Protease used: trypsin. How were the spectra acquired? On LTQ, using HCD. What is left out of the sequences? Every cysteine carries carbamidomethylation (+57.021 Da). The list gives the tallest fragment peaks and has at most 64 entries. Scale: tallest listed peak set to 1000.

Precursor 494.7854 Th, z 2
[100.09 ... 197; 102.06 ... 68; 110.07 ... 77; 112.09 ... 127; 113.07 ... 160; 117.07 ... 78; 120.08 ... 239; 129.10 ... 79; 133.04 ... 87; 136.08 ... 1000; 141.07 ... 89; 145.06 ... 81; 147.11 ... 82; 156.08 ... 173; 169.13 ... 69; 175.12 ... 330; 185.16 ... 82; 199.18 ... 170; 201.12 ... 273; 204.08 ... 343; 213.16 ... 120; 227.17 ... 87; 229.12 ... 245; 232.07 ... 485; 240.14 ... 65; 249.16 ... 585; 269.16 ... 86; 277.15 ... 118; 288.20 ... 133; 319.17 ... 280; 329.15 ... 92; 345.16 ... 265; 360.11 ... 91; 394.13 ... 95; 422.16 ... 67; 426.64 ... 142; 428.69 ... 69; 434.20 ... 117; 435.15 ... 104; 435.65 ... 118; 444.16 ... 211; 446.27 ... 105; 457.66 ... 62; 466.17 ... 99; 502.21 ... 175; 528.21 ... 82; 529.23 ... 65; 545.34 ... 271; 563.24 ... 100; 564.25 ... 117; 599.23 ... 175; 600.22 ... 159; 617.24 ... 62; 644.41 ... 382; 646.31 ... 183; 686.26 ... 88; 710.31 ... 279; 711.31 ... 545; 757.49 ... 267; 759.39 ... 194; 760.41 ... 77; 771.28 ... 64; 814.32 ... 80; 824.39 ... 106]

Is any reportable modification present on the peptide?
No, nothing to report.

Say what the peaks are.
| m/z | ion |
|---|---|
| 175.12 | y1 |
| 446.27 | y4 |
| 545.34 | y5 |
| 644.41 | y6 |
| 757.49 | y7 |
| 232.07 | b2 |
| 345.16 | b3 |
| 133.04 | a1 |
| 204.08 | a2 |
| 112.09 | imm R-NH3 |

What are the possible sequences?
CAIVVATVR
Certainty: 99%
Not ruled out: none

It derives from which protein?
Formate--tetrahydrofolate ligase (THFS, Q9SPK5), residues 393 to 401 (other genes whose proteins hold it: 3).

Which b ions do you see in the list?
b2 and b3.

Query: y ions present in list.
y1, y4, y5, y6 and y7.